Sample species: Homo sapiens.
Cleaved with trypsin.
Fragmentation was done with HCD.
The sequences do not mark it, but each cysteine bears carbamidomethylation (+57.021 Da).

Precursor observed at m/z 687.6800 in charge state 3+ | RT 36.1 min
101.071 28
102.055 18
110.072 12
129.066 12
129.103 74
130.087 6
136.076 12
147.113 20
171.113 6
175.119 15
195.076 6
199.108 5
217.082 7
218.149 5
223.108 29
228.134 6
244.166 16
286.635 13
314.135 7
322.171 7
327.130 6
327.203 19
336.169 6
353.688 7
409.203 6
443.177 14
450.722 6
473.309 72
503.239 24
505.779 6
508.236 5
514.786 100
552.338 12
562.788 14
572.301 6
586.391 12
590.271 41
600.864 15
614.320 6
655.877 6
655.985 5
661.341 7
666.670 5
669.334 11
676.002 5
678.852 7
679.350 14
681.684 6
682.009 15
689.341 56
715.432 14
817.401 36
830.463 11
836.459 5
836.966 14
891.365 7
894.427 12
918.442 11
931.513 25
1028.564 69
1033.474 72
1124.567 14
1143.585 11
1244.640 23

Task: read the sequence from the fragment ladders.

At charge 3+, a precursor m/z of 687.6800 gives a neutral mass of 2060.018 Da.

y series from the C-terminal end, starting value H2O + H+ (19.018):
y1 147.113: +128.095 = K
y 473.309: +326.196 = an unresolved gap
y 586.391: +113.082 = L/I
y 715.432: +129.041 = E
y 830.463: +115.031 = D
y 931.513: +101.050 = T
y 1028.564: +97.051 = P
y 1143.585: +115.021 = D
y 1244.640: +101.055 = T
The last y ion falls 816.39 short of MH+, which corresponds to an unresolved gap

Reading from the N-terminal end, the b series starts at a proton (1.007):
b 503.239: +502.232 = an unresolved gap
b 590.271: +87.032 = S
b 689.341: +99.070 = V
b 817.401: +128.060 = Q
b 918.442: +101.041 = T
b 1033.474: +115.032 = D

These steps get as far as [502.232 Da]SVQTDPTDEL[326.196 Da]K, leaving the gaps open. I and L are not distinguished.

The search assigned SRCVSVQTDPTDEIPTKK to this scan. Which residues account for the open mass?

Gap 502.232 -> SRC[Carbamidomethyl]V (502.232)
Gap 326.196 -> PTK (326.195)
The whole peptide comes to 2060.021 Da, against 2060.018 measured.

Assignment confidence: confident, 99%
Annotation: 514.786 is y9^2; 129.103 is y1-H2O; 473.309 is y4; 1033.474 is b9; 1028.564 is y9; 689.341 is b6; 590.271 is b5; 817.401 is b7; 101.071 is immonium Q; 931.513 is y8; 503.239 is b4; 1244.640 is y11; 147.113 is y1; 327.203 is internal-PTK; 102.055 is immonium E; 682.009 is precursor-NH3^3; 715.432 is y6; 443.177 is internal-PTDE; 286.635 is b5-H2O^2; 586.391 is y5; 830.463 is y7; 918.442 is b8; 1143.585 is y10; 217.082 is internal-TD; 314.135 is internal-TDP; 681.684 is precursor-H2O^3; 409.203 is b7^2; 171.113 is internal-PT-CO; 450.722 is b8-H2O^2; 228.134 is internal-VQ; 336.169 is b6-H2O^2; 505.779 is y9-H2O^2; 130.087 is y1-NH3; 572.301 is y10^2; 508.236 is b9-H2O^2; 199.108 is internal-PT